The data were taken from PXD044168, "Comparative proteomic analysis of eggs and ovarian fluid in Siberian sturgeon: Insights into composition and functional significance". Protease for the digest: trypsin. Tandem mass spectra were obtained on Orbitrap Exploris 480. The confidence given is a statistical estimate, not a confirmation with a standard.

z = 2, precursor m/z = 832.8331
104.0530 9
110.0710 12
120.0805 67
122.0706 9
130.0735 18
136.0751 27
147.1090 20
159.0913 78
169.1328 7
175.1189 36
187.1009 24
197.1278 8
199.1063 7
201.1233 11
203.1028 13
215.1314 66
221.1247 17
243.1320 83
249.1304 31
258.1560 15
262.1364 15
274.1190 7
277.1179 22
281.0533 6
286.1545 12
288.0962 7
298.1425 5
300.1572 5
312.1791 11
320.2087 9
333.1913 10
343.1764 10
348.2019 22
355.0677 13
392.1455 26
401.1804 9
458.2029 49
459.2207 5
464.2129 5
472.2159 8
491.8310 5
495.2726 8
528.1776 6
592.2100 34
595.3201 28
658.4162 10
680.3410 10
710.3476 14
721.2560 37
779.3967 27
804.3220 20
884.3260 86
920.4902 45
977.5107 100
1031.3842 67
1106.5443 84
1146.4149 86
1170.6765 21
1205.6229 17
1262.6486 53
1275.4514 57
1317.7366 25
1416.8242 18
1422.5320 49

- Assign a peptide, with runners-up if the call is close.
  LEFEDFYEC[Methylthio]MHR (almost certain)

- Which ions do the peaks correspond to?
  884.3260 y6, 1146.4149 y8, 243.1320 b2, 1031.3842 y7, 120.0805 immonium F, 1275.4514 y9, 1422.5320 y10, 721.2560 y5, 175.1189 y1, 592.2100 y4, 136.0751 immonium Y, 392.1455 FED internal, 110.0710 immonium H, 312.1791 y2, 104.0530 immonium M

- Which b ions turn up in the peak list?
  b2.